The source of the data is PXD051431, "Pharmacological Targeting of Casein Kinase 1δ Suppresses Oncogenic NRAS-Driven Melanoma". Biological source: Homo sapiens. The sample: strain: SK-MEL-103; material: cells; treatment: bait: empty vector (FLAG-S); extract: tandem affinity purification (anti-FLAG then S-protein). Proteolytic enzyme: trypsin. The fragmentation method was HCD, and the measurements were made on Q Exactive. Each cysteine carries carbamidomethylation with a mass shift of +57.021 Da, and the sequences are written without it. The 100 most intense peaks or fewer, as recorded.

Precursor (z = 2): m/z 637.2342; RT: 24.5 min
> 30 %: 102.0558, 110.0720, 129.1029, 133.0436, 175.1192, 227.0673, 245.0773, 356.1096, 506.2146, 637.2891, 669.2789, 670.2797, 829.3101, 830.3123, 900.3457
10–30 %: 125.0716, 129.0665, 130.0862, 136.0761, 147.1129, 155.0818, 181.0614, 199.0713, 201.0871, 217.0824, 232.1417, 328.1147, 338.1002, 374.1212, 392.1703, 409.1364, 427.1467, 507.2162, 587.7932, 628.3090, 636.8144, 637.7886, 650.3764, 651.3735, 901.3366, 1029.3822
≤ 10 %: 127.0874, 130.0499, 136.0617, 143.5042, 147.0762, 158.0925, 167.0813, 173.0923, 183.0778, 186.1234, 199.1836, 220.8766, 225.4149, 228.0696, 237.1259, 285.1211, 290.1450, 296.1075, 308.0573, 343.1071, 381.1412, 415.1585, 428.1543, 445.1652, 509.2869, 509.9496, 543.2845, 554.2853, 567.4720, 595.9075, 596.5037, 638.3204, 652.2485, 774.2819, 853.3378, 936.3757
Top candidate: EDEACYNCGR (prob. 99%)
Calculated mass: 1272.4499 Da | Mass error: +3.1 ppm | Protein's organism: Homo sapiens | Precursor neutral mass: 1272.454 Da | Order taken from the database: E1-D2
Explained peaks: 829.3101 y6 | 669.2789 y5 | 506.2146 y4 | 900.3457 y7 | 102.0558 a1 | 356.1096 b3-H2O | 227.0673 b2-H2O | 175.1192 y1 | 245.0773 b2 | 133.0436 imm(C(cam)) | 670.2797 y5 iso1 | 830.3123 y6 iso1 | 201.0871 int. EA | 427.1467 b4-H2O | 1029.3822 y8 | 392.1703 y3 | 217.0824 a2 | 136.0761 imm(Y) | 232.1417 y2 | 507.2162 y4 iso1 | 374.1212 b3 | 652.2485 y5-NH3 | 428.1543 b4-H2O iso1 | 415.1585 y6^2+ | 158.0925 y1-NH3 | 228.0696 b2-H2O iso1 | 173.0923 int. EA-CO | 183.0778 int. EA-H2O